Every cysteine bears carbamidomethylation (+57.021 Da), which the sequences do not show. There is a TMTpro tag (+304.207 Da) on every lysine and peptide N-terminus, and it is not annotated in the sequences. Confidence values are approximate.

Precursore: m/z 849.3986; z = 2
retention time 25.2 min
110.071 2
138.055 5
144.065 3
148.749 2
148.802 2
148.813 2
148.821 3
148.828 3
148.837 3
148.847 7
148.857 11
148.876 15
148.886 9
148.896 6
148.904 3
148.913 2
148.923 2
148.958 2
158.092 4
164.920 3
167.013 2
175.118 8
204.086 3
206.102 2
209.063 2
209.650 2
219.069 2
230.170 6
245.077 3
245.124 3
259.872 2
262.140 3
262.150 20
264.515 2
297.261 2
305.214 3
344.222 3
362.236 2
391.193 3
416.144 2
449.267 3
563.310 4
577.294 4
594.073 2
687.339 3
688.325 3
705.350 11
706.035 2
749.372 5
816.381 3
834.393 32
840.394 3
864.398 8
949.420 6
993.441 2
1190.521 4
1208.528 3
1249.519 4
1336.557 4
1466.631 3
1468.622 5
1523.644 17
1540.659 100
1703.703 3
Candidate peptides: {"GSGGGEDEQSVESR": "99%"}
Formula: C60[13C]7H109N19[15N]2O30 | Theoretical neutral mass: 1696.7825 Da | Precursor mass error: +0.1 ppm | Matched intensity: 37% | Bonds covered: 11 of 13 | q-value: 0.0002 | Measured neutral mass: 1696.783 Da
Fragment matches: y7 (834.393); y2 (262.150); y6 (705.350); b7 (864.398); y1 (175.118); y8 (949.420); b6 (749.372); y5 (577.294); b4 (563.310); y12 (1249.519); y13 (1336.557); b10-18 (1190.521); y1-17 (158.092); y7-18 (816.381); y2-17 (245.124); b10 (1208.528); y3 (391.193); b2 (449.267); parent-18(2+) (840.394); y6-18 (687.339); y6-17 (688.325); tag ion (305.214); b8 (993.441); b1 (362.236)

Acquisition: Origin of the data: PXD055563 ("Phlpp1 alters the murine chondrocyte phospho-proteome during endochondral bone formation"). This sample is of Mus musculus origin. Experimental condition: material: chondrocytes; extract: total protein (unenriched); fraction: 01. Protein cleavage by trypsin. The peptides were measured on Orbitrap Fusion Lumos.